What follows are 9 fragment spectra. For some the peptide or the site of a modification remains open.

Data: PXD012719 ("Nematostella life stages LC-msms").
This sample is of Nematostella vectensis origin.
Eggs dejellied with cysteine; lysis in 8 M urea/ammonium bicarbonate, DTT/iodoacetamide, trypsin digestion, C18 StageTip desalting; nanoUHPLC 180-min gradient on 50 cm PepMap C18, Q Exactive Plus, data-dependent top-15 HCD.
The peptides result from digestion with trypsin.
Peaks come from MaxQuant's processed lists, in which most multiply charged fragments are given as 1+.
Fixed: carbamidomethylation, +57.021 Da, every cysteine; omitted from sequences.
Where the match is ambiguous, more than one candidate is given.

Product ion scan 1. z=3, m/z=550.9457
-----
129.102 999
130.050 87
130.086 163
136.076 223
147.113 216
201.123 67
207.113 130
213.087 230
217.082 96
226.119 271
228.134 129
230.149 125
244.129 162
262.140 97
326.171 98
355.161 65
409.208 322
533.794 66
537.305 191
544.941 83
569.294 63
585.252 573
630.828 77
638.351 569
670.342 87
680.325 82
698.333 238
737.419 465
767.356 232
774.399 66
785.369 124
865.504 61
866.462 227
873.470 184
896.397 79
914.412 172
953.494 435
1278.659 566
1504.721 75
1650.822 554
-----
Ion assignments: -
Interpretation: no peptide assigned

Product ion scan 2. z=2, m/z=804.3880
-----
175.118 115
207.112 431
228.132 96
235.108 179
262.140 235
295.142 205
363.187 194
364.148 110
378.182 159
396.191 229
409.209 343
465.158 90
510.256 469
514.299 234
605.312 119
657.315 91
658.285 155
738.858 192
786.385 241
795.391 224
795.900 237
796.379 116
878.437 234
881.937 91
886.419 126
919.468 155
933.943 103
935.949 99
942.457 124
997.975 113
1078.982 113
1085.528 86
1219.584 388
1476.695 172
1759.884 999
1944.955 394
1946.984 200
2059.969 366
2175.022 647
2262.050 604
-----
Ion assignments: -
Interpretation: none found

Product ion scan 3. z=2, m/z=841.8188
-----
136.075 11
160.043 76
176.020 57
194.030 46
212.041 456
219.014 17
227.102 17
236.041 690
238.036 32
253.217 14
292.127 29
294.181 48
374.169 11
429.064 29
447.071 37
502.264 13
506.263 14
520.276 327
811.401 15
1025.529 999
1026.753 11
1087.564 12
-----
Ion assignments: -
Interpretation: none found

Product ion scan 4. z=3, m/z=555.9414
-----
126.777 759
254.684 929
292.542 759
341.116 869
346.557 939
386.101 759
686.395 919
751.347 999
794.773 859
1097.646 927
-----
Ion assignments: -
Interpretation: no peptide assigned

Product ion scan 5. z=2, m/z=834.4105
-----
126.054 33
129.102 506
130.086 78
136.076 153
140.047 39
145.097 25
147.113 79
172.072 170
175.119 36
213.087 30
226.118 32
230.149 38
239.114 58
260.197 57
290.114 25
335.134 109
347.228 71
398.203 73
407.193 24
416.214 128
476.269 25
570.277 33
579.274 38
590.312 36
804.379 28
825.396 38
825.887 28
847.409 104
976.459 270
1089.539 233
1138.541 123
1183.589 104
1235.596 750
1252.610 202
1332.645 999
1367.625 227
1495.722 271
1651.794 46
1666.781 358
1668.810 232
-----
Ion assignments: -
Interpretation: unidentified

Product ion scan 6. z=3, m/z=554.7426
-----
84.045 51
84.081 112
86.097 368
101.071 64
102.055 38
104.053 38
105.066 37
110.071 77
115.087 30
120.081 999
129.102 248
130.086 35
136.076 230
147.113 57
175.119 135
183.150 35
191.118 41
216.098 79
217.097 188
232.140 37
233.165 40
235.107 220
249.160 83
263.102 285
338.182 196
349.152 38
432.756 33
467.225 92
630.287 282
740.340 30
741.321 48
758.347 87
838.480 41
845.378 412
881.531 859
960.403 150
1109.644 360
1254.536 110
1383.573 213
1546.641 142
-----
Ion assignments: -
Interpretation: not identified

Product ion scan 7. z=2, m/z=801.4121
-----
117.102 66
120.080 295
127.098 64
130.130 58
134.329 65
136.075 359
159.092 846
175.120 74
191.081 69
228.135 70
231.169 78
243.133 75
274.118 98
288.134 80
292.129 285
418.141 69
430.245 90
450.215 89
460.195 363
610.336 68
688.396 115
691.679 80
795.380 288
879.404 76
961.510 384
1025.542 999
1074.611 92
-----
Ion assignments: -
Interpretation: not identified

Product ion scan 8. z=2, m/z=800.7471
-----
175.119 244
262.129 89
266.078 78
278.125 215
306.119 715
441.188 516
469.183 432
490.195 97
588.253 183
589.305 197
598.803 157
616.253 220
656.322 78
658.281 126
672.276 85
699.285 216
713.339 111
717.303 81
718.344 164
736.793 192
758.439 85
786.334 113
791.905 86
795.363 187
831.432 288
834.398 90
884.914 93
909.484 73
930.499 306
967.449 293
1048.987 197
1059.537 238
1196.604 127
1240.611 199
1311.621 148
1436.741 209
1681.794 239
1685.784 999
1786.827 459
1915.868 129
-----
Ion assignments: -
Interpretation: unidentified

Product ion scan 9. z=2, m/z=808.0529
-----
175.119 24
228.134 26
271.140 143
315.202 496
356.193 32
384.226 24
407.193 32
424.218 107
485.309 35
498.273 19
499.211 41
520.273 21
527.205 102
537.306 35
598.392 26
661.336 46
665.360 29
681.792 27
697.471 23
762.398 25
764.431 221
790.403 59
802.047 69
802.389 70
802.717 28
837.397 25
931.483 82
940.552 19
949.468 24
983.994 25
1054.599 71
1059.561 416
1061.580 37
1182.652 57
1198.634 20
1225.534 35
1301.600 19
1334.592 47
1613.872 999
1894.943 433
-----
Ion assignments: -
Interpretation: unidentified